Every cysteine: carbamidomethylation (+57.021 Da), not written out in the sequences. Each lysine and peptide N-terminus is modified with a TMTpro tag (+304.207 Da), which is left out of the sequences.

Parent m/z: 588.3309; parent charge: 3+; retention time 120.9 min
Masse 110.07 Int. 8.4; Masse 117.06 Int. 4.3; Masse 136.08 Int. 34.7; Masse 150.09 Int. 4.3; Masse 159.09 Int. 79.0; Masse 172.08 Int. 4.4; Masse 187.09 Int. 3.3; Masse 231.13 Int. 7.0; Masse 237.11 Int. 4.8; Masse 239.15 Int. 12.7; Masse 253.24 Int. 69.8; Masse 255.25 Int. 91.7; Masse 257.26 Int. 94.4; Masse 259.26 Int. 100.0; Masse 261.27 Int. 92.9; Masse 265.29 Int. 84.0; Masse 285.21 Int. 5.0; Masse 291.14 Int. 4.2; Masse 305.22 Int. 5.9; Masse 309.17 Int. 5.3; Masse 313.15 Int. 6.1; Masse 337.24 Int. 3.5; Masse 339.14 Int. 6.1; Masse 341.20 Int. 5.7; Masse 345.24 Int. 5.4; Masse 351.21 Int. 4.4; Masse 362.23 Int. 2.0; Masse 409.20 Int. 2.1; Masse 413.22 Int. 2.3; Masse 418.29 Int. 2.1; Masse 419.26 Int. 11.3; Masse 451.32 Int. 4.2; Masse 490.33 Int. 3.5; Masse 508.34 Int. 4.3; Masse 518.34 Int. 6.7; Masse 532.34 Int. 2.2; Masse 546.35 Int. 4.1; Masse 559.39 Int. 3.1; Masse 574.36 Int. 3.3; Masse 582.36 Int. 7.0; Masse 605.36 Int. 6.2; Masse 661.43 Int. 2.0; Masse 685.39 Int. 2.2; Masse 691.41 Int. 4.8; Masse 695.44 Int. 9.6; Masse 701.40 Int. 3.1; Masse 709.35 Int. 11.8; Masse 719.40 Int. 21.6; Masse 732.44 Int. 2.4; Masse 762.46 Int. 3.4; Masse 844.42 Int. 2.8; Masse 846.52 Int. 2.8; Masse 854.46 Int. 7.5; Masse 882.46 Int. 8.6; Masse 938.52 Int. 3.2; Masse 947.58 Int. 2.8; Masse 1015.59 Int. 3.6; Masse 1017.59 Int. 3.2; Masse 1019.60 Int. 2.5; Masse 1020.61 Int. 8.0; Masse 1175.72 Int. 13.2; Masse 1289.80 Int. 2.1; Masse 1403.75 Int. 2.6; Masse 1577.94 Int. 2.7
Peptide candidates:
1) NVSNYWLMK [almost certain]
Molecular formula: C69[13C]14H129N15[15N]4O20S
Theoretical neutral mass: 1761.9733 Da
Mass error: -1.4 ppm
Matched intensity: 23%
Backbone bonds with an ion: 8 of 8
Precursor neutral mass: 1761.971 Da
Stretches of unproven order: none
Fragment ions: 136.08 [Imm-Y]; 159.09 [Imm-W]; 305.22 [whole tag]; 419.26 [b1]; 451.32 [y1]; 490.33 [a2]; 518.34 [b2]; 582.36 [y2]; 605.36 [b3]; 691.41 [a4]; 695.44 [y3]; 701.40 [b4-H2O]; 719.40 [b4]; 854.46 [a5]; 882.46 [b5]

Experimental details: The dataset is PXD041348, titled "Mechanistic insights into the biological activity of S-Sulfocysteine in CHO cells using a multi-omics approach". Organism: Cricetulus griseus. Conditions of this sample: run type: fraction series; strain: CHO-K1 GS; material: cells; extract: tryptic peptides, high pH reversed-phase fraction; fraction: fraction 4. The proteins had been digested by trypsin. Spectrometer: timsTOF Pro.